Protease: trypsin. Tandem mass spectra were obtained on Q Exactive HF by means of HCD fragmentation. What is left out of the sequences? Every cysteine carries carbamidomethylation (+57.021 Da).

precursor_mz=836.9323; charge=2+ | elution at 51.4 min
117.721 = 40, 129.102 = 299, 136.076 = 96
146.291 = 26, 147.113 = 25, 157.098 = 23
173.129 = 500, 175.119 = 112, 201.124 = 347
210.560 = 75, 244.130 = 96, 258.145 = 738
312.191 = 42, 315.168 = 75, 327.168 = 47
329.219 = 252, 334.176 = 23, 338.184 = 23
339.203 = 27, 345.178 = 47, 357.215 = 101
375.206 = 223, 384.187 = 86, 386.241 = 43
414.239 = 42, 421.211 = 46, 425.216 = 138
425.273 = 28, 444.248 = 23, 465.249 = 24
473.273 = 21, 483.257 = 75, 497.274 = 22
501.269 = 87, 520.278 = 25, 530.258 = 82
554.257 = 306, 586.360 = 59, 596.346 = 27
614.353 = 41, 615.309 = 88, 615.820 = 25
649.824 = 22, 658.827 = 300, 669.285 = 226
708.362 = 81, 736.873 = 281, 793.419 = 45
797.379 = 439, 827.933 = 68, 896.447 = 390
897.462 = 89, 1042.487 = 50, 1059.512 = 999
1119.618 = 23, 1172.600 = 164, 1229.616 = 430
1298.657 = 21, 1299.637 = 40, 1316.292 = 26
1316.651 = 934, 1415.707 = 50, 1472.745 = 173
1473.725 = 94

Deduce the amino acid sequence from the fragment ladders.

The precursor at m/z 836.9323 with charge 2+ has a neutral mass of 1671.850 Da.

y-ion ladder, read starting at the C-terminus, from H2O plus a proton (19.018):
y1 175.119: +156.101 = R
y2 338.184: +163.065 = Y
y3 425.216: +87.032 = S
y4 554.257: +129.041 = E
y5 669.285: +115.028 = D
y6 797.379: +128.094 = K
y7 896.447: +99.068 = V
y8 1059.512: +163.065 = Y
y9 1172.600: +113.088 = L/I
y10 1229.616: +57.016 = G
y11 1316.651: +87.035 = S
y12 1415.707: +99.056 = V
y13 1472.745: +57.038 = G
MH+ exceeds the last y ion by 200.11, corresponding to a gap that could be L/I + S, or T + V

b ions, from the N-terminus, starting at a proton (1.007):
b2 201.124: +200.117 = a gap that could be L/I + S, or T + V
b3 258.145: +57.021 = G
b4 357.215: +99.070 = V
b5 444.248: +87.033 = S
b6 501.269: +57.021 = G
b7 614.353: +113.084 = L/I
b? 1119.618: +505.265 = a gap, left open

These steps get as far as <200.117>GVSGLYVKDESYR, leaving the gaps open. L = Leu or Ile.

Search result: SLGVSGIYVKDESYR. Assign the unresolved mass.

200.117: SL, 200.116 by calculation
Peptide mass: 1671.847 Da (calculated).

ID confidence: firm
Assignments: 129.102 internal GV-CO, 136.076 Imm-Y, 157.098 internal GV, 173.129 a2, 175.119 y1, 201.124 b2, 244.130 internal KD, 258.145 b3, 329.219 a4, 334.176 internal GIY, 338.184 y2, 339.203 b4-H2O, 357.215 b4, 421.211 internal SGIY, 425.216 y3, 444.248 b5, 473.273 a6, 483.257 b6-H2O, 501.269 b6, 530.258 y8++, 554.257 y4, 586.360 a7, 596.346 b7-H2O, 614.353 b7, 615.309 y10++, 615.820 b12-H2O++, 649.824 y11-H2O++, 658.827 y11++, 669.285 y5, 708.362 y12++, 736.873 y13++, 793.419 y14++, 797.379 y6, 827.933 parent-H2O++, 896.447 y7, 1042.487 y8-NH3, 1059.512 y8, 1119.618 b11, 1172.600 y9, 1229.616 y10, 1299.637 y11-NH3, 1316.651 y11, 1415.707 y12, 1472.745 y13